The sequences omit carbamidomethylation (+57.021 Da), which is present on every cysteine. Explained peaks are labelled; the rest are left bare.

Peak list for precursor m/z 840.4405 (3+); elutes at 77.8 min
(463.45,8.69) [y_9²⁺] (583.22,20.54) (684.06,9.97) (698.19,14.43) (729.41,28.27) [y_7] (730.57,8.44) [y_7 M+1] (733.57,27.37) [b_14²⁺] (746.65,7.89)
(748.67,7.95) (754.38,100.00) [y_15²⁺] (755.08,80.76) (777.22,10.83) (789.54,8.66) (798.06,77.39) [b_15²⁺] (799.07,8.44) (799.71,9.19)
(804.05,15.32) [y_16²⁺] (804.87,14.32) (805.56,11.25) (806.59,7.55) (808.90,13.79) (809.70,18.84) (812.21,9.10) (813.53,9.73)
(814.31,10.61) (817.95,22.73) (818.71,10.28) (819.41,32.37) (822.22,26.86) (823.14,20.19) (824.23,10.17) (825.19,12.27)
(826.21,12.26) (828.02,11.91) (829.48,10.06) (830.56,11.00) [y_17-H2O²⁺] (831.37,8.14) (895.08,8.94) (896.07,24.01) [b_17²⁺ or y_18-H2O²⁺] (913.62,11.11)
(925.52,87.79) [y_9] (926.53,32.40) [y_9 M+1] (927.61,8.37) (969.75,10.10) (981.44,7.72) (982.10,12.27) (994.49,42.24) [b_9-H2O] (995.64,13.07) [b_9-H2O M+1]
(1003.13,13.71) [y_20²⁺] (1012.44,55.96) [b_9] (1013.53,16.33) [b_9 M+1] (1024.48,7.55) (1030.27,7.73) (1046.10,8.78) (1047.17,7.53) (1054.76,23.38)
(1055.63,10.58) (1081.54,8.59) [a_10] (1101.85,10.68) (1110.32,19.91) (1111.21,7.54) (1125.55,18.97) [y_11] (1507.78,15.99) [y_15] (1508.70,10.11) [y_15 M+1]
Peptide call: EQKEPVMAVPGDLAEPVPSLDLGK (confidence 90%)
Modified residues: none; Formula: C111H183N27O37S; Theoretical neutral mass: 2518.2989 Da; Error: +0.3 ppm; Intensity explained: 50%; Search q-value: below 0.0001; Source protein: Myozenin-3 (Myoz3, Q8R4E4); Residues: 5-28; Taxon: Mus musculus; Order not shown by the fragments: E1-E4, P5-A8, P10-L13, P16-V17, P18-K24

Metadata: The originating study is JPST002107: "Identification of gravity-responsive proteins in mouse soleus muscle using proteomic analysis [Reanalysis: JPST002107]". This one is from Mus musculus. Conditions of this sample: strain: C57BL/6J; material: soleus muscle; treatment: hindlimb unloading. Peptides were produced with trypsin as the protease. Instrument for these spectra: LTQ Orbitrap Elite. Fragments were measured at unit resolution, so match them within 0.5 m/z.